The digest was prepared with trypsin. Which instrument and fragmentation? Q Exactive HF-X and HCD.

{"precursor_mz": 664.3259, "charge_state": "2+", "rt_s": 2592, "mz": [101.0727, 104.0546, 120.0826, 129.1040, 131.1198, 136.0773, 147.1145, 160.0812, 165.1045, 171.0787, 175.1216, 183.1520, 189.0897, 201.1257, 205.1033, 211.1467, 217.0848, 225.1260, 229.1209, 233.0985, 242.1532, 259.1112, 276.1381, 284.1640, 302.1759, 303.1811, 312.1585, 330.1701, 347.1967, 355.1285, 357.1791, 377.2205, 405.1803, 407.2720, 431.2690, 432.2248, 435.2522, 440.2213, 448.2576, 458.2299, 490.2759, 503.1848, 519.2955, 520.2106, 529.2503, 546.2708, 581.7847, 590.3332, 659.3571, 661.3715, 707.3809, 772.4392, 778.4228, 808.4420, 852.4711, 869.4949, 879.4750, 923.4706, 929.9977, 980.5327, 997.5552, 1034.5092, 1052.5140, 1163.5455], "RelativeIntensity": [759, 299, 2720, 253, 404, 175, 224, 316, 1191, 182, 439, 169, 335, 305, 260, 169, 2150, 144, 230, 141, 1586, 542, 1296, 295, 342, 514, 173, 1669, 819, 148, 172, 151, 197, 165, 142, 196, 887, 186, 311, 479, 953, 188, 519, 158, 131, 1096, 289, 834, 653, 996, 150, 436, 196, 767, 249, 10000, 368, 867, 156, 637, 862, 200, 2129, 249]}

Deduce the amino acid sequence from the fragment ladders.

With m/z 664.3259 and charge 2+, the precursor has a neutral mass of 1326.637 Da.

The y-ion series, read from the C-terminus, with a start of 19.018 (water plus a proton):
y1 175.1216: +156.1038 = R
y3 377.2205: +202.0989 = perhaps T + T
y4 448.2576: +71.0371 = A
y5 519.2955: +71.0379 = A
y6 590.3332: +71.0377 = A
y7 661.3715: +71.0383 = A
y8 808.4420: +147.0705 = F
y9 923.4706: +115.0286 = D
y10 1052.5140: +129.0434 = E
Intact peptide (MH+) less the final y ion: 275.13 = tentatively F + Q, or K + M(+15.99), order unknown

Reading the b ions from the N-terminus, with a proton (1.007) as the start:
b2 276.1381: +275.1308 = tentatively F + Q, or K + M(+15.99), order unknown
b3 405.1803: +129.0422 = E
b4 520.2106: +115.0303 = D

From these steps alone: (275.1308 Da)EDFAAAA(202.0989 Da)R.

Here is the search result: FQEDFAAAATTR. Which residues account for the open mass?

The gap of 275.1308 is FQ, calculated 275.127.
The gap of 202.0989 is TT, calculated 202.095.
Its calculated mass is 1326.620 Da, and the precursor gives 1326.637.

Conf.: very high, 99%
Fragment assignments: y_1 (175.1216) | y_3 (377.2205) | y_4 (448.2576) | y_5 (519.2955) | y_6 (590.3332) | y_7 (661.3715) | y_8 (808.4420) | y_9 (923.4706) | y_10 (1052.5140) | b_2 (276.1381) | b_3 (405.1803) | b_4 (520.2106) | y_10-18 (1034.5092) | y_11-17 (1163.5455) | y_11-18^2 (581.7847) | b_2-17 (259.1112) | b_4-17 (503.1848) | imm(Q) (101.0727) | imm(F) (120.0826)
Likely co-fragmented peptide: TDIQPLINEGAR [z=2] - b_2 (217.0848) | y_3 (303.1811) | b_3 (330.1701) | y_4 (432.2248) | b_4 (458.2299) | y_5 (546.2708) | y_6 (659.3571) | y_7 (772.4392) | y_8 (869.4949) | y_9 (997.5552)